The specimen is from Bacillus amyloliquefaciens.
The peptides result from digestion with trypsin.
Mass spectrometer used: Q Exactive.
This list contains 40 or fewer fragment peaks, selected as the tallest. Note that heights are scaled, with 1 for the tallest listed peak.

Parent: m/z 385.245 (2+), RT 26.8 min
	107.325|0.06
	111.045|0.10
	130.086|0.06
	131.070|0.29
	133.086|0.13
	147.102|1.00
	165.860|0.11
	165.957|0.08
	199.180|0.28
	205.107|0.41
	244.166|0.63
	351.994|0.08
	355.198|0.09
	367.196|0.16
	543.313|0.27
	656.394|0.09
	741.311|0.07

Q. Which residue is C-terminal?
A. Residue: lysine (K).

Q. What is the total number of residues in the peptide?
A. Residue count: 7.

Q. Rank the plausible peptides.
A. {"IIAVEPK": "high"}

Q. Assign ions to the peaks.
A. y(2) 244.17; y(5) 543.31; y(6) 656.39; y(1)-NH3 130.09; y(3)-H2O 355.20; a(2) 199.18

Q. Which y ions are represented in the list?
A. y2, y5 and y6.